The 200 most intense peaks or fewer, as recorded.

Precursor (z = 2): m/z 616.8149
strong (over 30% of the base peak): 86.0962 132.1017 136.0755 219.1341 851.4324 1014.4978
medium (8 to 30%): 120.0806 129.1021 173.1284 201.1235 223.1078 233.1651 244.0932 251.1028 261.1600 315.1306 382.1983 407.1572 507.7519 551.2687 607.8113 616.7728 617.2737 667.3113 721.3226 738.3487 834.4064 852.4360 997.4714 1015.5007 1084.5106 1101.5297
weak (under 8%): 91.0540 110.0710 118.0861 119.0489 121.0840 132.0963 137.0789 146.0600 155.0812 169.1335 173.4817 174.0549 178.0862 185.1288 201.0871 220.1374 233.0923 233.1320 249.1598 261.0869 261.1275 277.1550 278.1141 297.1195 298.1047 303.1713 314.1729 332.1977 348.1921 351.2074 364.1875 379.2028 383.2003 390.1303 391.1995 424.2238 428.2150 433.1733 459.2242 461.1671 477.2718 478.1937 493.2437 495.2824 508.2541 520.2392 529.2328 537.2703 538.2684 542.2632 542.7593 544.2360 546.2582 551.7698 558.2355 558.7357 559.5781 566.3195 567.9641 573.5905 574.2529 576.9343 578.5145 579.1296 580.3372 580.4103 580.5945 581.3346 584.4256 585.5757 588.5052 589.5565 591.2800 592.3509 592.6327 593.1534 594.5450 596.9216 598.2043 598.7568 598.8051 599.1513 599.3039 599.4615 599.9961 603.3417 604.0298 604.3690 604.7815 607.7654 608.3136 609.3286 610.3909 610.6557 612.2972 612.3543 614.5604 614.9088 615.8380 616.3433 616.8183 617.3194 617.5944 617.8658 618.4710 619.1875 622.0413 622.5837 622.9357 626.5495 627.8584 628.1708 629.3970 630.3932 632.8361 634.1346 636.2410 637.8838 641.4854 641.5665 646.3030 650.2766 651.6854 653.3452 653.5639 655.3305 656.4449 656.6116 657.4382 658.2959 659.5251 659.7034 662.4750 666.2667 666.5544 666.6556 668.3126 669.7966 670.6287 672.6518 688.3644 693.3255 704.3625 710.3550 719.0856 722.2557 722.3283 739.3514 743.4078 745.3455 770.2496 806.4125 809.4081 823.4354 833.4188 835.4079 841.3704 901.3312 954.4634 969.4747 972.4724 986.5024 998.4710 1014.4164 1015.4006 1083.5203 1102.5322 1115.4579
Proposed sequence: FLYNEALYSL
Chance of being right: 0.99
Competing matches: nothing close
Elemental formula: C60H85N11O17; Calculated mass: 1231.6125 Da; Intensity explained: 63%; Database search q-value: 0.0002; From protein: BBSome complex member BBS1 (BBS1, Q8NFJ9); Residues: 521-530; Protein's organism: Homo sapiens
Fragment ions:
y1: 132.10
y2: 219.13
y3: 382.20
y4: 495.28
y5: 566.32
y7: 809.41
y8: 972.47
b2: 261.16
b3: 424.22
b4: 538.27
b5: 667.31
b6: 738.35
b7: 851.43
b8: 1014.50
b9: 1101.53
y2-H2O: 201.12
y3-H2O: 364.19
y4-H2O: 477.27
y8-H2O: 954.46
b6-NH3: 721.32
b7-H2O: 833.42
b7-NH3: 834.41
b8-NH3: 997.47
b9-H2O: 1083.52
b9-NH3: 1084.51
a2: 233.17
a6: 710.36
a7: 823.44
a8: 986.50
p-H2O^2+: 607.81
p^2+: 616.82
int. AL: 185.13
int. EA: 201.09
int. YS-CO: 223.11
int. YS-H2O: 233.09
int. NE: 244.09
int. LY-CO: 249.16
int. YS: 251.10
int. LY: 277.16
int. YN: 278.11
int. NEA-H2O: 297.12
int. EAL: 314.17
int. NEA: 315.13
int. ALY: 348.19
int. LYN: 391.20
int. YNE: 407.16
int. NEAL: 428.22
int. YNEA: 478.19
int. LYNE: 520.24
immonium L/I: 86.10
immonium F: 120.08
immonium Y: 136.08
immonium F iso1: 121.08
immonium Y iso1: 137.08
y2 iso1: 220.14
y3 iso1: 383.20
p-H2O^2+ iso1: 608.31
p^2+ iso1: 617.32
b5 iso1: 668.31
b6-NH3 iso1: 722.33
b6 iso1: 739.35
b7-NH3 iso1: 835.41
b7 iso1: 852.44
b8-NH3 iso1: 998.47
b8 iso1: 1015.50
b9 iso1: 1102.53

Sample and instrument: The sample was prepared from Homo sapiens. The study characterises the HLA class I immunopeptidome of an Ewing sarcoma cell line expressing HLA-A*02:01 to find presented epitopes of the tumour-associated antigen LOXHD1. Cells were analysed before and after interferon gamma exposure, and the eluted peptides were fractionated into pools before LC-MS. The sample: run type: fraction series; strain: SK-N-MC expressing HLA-A*02:01; material: cells; health: Ewing sarcoma; treatment: interferon gamma; dose: 100 IU/mL; time: 24 h; extract: HLA class I peptides (bb7.2 immunoprecipitation); fraction: 4. Digestion protocol: none (no protease). The fragmentation method was HCD, and the measurements were made on Orbitrap Fusion.